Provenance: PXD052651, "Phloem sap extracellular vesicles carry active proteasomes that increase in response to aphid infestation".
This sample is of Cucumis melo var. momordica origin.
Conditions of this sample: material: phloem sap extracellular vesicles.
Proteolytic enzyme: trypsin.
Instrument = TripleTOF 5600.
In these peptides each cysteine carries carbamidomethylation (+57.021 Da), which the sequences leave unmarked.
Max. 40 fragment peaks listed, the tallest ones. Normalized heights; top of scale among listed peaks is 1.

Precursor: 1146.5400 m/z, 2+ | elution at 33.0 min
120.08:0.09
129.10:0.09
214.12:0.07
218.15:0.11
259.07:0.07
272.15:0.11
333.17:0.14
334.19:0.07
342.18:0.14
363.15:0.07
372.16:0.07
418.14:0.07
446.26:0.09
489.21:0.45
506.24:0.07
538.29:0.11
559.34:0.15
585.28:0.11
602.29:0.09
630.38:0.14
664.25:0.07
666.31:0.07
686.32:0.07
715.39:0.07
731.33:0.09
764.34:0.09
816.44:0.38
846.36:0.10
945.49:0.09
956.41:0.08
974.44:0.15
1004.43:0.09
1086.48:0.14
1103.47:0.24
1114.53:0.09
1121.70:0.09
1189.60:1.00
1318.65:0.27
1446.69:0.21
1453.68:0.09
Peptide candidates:
  VNQM[Oxidation]IEDQEPFEGEALLDAK (confidence 0.99)
Mods: oxidation on M4; Formula: C98H154N24O37S; Calculated monoisotopic mass: 2291.0627 Da; Matched intensity: 73%; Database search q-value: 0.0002; Neutral mass: 2291.065 Da
Identified fragments: b2 (214.12); y2 (218.15); y3 (333.17); b3 (342.18); y4 (446.26); b4 (489.21); b5-CH4SO (538.29); y5 (559.34); b5-NH3 (585.28); b5 (602.29); y6 (630.38); b6 (731.33); y8 (816.44); b7 (846.36); y9 (945.49); b8-H2O (956.41); b8 (974.44); b9 (1103.47); y11 (1189.60); y12 (1318.65); y13 (1446.69)